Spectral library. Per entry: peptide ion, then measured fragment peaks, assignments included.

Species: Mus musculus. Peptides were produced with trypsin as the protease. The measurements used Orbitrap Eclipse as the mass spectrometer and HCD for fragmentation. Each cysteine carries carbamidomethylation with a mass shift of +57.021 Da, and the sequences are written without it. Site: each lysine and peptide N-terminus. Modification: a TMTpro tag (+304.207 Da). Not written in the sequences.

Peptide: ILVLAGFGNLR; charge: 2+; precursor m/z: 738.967
111.242 4
113.052 4
120.081 15 Imm-F
125.179 5
137.298 5
141.734 4
146.517 5
157.266 5
158.092 9 y1-NH3
175.119 16 y1
181.601 100
185.300 6
205.097 6
206.005 6
223.503 7
230.171 16
268.936 6
278.232 6
287.591 6
288.203 6 y2
305.215 28 tag ion
323.898 6
390.304 29 a1
418.298 32 b1
451.068 7
459.267 8 y4
531.383 32 b2
569.420 7
630.451 21 b3
663.358 11 y6
667.236 7
734.395 18 y7
742.664 9
742.776 8
743.537 10 b4
795.199 7
814.575 9 b5
847.480 22 y8
871.597 10 b6
946.548 14 y9
1059.630 41 y10
1172.713 15
1183.907 7
1247.763 13
1304.769 10
1315.787 58
1316.784 88
1318.797 38
1319.794 52
1321.807 67
1322.803 71
1346.785 8
1356.282 7
ID confidence: high